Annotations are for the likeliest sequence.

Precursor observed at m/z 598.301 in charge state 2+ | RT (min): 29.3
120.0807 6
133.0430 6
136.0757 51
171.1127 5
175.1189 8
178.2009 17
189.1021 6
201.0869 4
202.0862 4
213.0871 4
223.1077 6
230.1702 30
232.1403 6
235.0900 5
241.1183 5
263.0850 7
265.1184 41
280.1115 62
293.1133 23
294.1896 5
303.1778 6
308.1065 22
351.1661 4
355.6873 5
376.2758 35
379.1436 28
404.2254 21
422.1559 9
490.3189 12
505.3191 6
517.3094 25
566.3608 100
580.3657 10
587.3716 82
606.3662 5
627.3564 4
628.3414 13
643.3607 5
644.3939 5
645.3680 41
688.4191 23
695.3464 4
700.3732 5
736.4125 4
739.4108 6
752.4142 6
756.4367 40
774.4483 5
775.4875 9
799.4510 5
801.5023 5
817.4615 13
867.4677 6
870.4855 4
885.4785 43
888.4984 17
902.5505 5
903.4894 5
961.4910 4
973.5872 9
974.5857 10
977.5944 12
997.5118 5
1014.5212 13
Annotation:
* 120.0807 = imm(F)
* 133.0430 = a1
* 230.1702 = tag ion
* 280.1115 = a2
* 308.1065 = b2
* 376.2758 = y1
* 379.1436 = b3
* 490.3189 = y2
* 587.3716 = y3
* 688.4191 = y4
* 799.4510 = y5-H2O
* 817.4615 = y5
* 870.4855 = y6-H2O
* 888.4984 = y6
Proposed sequence: C(cam)FAETPNK(tmt)
Estimated confidence: very strong, 99%
Theoretical neutral mass: 1194.5906 Da
Precursor neutral mass: 1194.587 Da

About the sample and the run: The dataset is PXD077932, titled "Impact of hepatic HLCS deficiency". Organism: Mus musculus. Conditions of this sample: run type: fraction series; material: liver; genotype: Hlcs floxed; time: 24 h fasted; tmt mix: eGFP-injected control and iCre-injected Hlcs liver knockout; fraction: 10. Digested with trypsin. The measurements used Orbitrap Fusion Lumos as the mass spectrometer and HCD for fragmentation.